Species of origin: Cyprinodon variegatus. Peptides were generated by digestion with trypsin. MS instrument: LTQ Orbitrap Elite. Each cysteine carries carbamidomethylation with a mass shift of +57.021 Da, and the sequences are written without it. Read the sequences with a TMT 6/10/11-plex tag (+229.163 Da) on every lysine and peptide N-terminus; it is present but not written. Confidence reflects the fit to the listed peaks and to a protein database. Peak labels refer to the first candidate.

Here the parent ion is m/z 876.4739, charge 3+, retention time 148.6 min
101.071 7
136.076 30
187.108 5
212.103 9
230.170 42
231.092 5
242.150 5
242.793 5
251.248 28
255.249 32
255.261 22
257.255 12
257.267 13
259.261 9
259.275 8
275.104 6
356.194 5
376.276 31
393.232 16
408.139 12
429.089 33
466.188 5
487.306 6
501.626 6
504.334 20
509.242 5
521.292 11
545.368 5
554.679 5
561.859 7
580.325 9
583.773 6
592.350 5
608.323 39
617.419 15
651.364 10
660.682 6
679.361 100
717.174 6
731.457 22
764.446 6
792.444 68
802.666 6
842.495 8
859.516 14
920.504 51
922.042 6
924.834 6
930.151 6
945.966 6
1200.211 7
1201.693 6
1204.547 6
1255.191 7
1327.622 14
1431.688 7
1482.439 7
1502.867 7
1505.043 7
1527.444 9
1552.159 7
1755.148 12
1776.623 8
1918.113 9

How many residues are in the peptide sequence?
20 residues.

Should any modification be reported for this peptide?
No, none to report.

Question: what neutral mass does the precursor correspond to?
With 1.00728 as the proton mass, (m/z − 1.00728) × 3 = 2626.400 Da.

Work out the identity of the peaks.
376.28 y1, 504.33 y2, 617.42 y3, 731.46 y4, 859.52 y5, 393.23 b1, 521.29 b3, 608.32 b4, 679.36 b5, 792.44 b6, 920.50 b7, 1327.62 b10, 487.31 y2-17, 842.50 y5-17, 592.35 y9-18^2, 580.33 a4, 651.36 a5, 764.45 a6, 242.15 internal LQ, 356.19 internal IQN, 408.14 internal YED, 101.07 imm(Q), 136.08 imm(Y), 230.17 intact tag

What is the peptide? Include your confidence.
YAGSALQYEDVGTAIQNLQK 99%

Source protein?
Vesicle (multivesicular body) trafficking 1 (A0A3Q2FWD7), residues 293 to 312 (shared; other genes: 1).

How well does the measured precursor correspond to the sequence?
We calculate m/z 876.4742, so the error is -0.4 ppm.